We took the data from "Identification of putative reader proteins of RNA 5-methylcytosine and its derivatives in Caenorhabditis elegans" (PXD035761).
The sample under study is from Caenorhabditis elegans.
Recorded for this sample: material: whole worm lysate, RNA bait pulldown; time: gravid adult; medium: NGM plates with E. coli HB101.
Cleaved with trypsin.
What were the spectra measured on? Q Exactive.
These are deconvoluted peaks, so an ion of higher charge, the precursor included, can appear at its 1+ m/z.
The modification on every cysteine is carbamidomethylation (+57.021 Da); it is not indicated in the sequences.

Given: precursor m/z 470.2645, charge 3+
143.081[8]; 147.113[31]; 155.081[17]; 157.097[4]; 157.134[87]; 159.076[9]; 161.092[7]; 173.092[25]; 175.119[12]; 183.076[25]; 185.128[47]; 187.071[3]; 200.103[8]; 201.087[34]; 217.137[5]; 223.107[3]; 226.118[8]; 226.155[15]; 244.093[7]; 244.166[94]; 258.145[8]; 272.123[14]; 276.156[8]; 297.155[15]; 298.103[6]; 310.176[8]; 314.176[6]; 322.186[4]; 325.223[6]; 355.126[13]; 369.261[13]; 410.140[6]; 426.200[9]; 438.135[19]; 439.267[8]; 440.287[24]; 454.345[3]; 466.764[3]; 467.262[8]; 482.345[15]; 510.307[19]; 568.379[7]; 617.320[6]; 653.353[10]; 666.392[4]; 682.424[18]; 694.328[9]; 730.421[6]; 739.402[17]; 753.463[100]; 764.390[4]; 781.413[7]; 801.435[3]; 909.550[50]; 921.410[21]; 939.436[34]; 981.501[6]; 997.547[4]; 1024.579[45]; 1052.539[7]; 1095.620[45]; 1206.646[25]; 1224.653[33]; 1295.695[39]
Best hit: LAEADGVANKPVPK
Certainty: firm, 99%
Monoisotopic mass: 1407.7722 Da
Precursor mass error: -0.4 ppm
Explained intensity: 68%
From protein: Tubulin polyglutamylase ttll-4 (ttll-4, Q09647)
Precursor neutral mass: 1407.772 Da
Stretches of unproven order: G6-V7, P11-V12
Peak assignments: 147.113 -> y1+; 157.097 -> int. GV; 157.134 -> a2+; 159.076 -> int. AD-CO; 173.092 -> int. AE-CO; 183.076 -> int. AE-H2O; 185.128 -> b2+; 187.071 -> int. AD; 201.087 -> int. AE; 226.155 -> y2-H2O+; 244.093 -> int. ADG; 244.166 -> y2+; 272.123 -> int. AEA; 325.223 -> y3-H2O+; 439.267 -> int. NKPV; 440.287 -> y4+; 568.379 -> y5+; 682.424 -> y6+; 753.463 -> y7+; 909.550 -> y9+; 1024.579 -> y10+; 1095.620 -> y11+; 1206.646 -> y12-H2O+; 1224.653 -> y12+; 1295.695 -> y13+